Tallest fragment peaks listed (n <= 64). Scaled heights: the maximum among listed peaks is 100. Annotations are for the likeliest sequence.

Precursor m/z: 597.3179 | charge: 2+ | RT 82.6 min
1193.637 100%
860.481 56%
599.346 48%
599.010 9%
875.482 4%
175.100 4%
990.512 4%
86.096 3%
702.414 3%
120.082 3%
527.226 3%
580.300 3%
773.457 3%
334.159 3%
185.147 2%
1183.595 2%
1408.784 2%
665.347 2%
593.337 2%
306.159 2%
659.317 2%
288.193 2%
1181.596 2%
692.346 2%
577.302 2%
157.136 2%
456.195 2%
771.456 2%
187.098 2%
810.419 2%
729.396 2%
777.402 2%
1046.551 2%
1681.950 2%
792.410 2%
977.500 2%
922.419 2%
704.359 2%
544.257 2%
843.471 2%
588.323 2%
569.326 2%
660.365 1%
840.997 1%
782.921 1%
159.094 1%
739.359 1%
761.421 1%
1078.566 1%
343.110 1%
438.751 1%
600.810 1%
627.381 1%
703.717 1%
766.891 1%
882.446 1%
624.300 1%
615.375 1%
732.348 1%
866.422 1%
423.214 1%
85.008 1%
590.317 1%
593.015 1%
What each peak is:
| m/z | ion |
|---|---|
| 615.375 | y5 |
| 702.414 | y6 +S |
| 773.457 | y7 +A |
| 860.481 | y8 +S |
| 1046.551 | y9 +W |
| 334.159 | b2 +FW |
| 843.471 | y8-NH3 |
| 306.159 | a2 |
| 588.323 | precursor-H2O 2+ |
| 1193.637 | precursor |
| 86.096 | immonium L/I |
| 120.082 | immonium F |
| 159.094 | immonium W |
Plausible peptides:
1) FWSASDVLLR	98%
Mods: none
Theoretical neutral mass: 1192.6241 Da
Intensity explained: 55%
Bond coverage: 5 of 9
Observed mass: 1192.621 Da

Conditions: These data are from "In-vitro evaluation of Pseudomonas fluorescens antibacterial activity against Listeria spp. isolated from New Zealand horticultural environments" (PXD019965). The analysed material came from Pseudomonas fluorescens. The sample: material: cells; medium: BHI broth; time: 24 h growth; extract: whole-cell lysate, tryptic digest. The digest was prepared with trypsin. The measurements were made on TripleTOF 6600.